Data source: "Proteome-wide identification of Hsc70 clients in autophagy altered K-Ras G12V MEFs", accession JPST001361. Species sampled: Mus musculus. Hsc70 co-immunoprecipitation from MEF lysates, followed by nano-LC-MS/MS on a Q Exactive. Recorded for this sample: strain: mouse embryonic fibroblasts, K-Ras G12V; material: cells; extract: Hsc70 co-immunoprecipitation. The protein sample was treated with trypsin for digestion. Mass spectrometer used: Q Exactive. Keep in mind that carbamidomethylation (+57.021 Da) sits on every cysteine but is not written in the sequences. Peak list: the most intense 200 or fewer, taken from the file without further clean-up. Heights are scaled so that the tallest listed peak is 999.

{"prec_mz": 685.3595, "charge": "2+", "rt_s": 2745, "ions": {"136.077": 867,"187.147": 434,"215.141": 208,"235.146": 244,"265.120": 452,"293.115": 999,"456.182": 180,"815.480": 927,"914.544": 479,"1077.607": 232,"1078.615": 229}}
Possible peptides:
  YEYVTALQNLR	0.90
Formula: C62H96N16O19
Theoretical neutral mass: 1368.7038 Da
Error: +0.5 ppm
Intensity explained: 83%
Bond coverage: 3 of 10
Protein: Serotransferrin (TF, Q29443)
Protein positions: 340-350
Measured neutral mass: 1368.704 Da
Residues whose order the peaks leave open: Y1-E2, T5-R11
Fragment assignments: immonium Y 136.077, a2 265.120, b2 293.115, b3 456.182, y7 815.480, y8 914.544, y9 1077.607, y9 iso1 1078.615